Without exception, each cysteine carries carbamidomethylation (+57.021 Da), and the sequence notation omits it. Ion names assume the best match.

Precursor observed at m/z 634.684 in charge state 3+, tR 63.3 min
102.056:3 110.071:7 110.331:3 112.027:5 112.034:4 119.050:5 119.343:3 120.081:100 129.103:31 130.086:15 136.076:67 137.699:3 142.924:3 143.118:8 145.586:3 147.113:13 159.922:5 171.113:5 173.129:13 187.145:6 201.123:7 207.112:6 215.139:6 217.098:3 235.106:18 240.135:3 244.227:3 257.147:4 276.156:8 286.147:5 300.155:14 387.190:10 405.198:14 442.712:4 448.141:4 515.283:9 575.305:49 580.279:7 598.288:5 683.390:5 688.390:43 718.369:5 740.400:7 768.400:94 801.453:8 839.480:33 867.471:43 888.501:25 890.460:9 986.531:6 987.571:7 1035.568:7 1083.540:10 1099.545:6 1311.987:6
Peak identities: 147.11 y1 +K; 276.16 y2 +E; 405.20 y3 +E; 575.31 y5 +GL; 688.39 y6 +L; 888.50 y8 +SI; 1035.57 y9 +F; 286.15 b2 +ER; 598.29 b6; 768.40 b8 +LG; 867.47 b9 +V; 129.10 y1-H2O; 130.09 y1-NH3; 387.19 y3-H2O; 580.28 b6-H2O; 1083.54 b11-H2O; 102.06 a1; 740.40 a8; 143.12 int LG-CO; 171.11 int LG; 173.13 int SL-CO; 201.12 int SL; 207.11 int FS-CO; 217.10 int FS-H2O; 235.11 int FS; 300.16 int GLE; 120.08 F immonium
Top hit: ERPAGSLGVFSILGLEEK
Certainty: almost certain, 99%
Modified residues: none
Calculated monoisotopic mass: 1901.0258 Da
Bonds covered: 10 of 17
Measured neutral mass: 1901.030 Da
Order taken from the database: E1-R2, P3-S6, L7-G8, S11-I12, G14-L15

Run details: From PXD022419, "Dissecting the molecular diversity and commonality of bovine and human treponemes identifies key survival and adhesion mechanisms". Conditions of this sample: organism: Treponema pedis; material: cell pellet. Proteins were digested with trypsin. Analysis was carried out on Q Exactive.